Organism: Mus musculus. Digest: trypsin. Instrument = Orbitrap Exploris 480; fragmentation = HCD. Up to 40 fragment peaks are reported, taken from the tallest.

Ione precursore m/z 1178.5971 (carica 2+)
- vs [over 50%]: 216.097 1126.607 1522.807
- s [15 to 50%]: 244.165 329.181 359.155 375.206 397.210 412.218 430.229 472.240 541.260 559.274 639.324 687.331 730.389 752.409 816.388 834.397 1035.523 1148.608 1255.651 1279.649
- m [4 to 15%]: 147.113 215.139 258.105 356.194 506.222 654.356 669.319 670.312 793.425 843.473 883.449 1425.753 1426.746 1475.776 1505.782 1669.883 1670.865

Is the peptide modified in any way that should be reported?
No modification to report.

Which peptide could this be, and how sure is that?
SQLTEQFPGIEPWLNQIMPK - high

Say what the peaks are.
[(147.113, "y1"), (215.139, "internal LT"), (216.097, "b2"), (244.165, "y2"), (329.181, "b3"), (356.194, "internal LNQ"), (359.155, "internal TEQ"), (375.206, "y3"), (397.210, "internal PGIE"), (412.218, "b4-18"), (430.229, "b4"), (472.240, "internal QLTE"), (506.222, "internal TEQF"), (541.260, "b5-18"), (559.274, "b5"), (639.324, "internal PWLNQ"), (669.319, "b6-18"), (687.331, "b6"), (730.389, "y6"), (752.409, "internal PWLNQI"), (816.388, "b7-18"), (834.397, "b7"), (843.473, "y7"), (1126.607, "y9"), (1255.651, "y10"), (1425.753, "y12"), (1426.746, "y12 iso1"), (1505.782, "y13-17"), (1522.807, "y13"), (1669.883, "y14")]

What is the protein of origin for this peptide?
Malignant T-cell-amplified sequence 2 (Mcts2, Q9CQ21), residues 27 to 46.

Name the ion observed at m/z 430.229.
For m/z 430.229, the assignment is b4: the first 4 residues (SQLT), charge 1+.